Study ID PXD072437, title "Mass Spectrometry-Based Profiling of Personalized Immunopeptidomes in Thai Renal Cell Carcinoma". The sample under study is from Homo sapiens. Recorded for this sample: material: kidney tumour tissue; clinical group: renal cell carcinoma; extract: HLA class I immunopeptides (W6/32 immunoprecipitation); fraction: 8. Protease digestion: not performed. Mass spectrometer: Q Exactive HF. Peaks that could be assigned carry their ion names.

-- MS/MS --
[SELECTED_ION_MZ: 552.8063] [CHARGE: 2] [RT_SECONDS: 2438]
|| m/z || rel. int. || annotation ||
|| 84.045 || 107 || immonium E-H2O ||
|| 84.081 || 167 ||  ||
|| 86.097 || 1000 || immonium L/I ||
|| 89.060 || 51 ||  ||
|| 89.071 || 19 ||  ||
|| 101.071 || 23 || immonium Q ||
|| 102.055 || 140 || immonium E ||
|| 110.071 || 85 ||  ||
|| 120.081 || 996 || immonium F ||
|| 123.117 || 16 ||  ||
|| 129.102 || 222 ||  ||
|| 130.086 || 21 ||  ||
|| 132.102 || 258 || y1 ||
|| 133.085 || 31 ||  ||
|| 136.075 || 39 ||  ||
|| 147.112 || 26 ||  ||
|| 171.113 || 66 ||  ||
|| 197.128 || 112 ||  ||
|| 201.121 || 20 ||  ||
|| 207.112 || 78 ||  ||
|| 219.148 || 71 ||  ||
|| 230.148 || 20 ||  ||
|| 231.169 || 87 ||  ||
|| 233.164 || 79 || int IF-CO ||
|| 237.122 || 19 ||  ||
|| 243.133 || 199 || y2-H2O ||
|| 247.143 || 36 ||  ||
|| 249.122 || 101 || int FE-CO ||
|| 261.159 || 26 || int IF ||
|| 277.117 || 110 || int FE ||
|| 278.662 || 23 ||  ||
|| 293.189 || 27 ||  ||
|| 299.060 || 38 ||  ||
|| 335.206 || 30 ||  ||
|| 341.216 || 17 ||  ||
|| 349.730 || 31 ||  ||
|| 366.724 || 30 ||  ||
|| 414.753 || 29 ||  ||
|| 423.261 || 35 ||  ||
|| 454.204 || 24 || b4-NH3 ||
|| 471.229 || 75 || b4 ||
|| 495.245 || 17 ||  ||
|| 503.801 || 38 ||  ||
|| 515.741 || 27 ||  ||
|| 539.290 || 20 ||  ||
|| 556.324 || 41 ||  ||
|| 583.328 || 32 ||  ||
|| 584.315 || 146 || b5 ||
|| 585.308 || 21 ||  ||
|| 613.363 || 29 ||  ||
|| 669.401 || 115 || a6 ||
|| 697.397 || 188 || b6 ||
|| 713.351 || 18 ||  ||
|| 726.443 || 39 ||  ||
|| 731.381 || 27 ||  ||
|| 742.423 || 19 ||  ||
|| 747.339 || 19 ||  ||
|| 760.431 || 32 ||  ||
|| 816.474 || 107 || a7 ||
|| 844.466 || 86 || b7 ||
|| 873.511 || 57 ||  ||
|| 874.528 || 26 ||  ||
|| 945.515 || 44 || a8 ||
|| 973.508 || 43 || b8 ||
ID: AQRDIIFEL (prob. 0.99)
Modified residues: none; Calculated monoisotopic mass: 1103.5975 Da; Share of listed intensity explained: 67%; Cleavages seen: 5 of 8; Observed mass: 1103.598 Da; Stretches of unproven order: A1-D4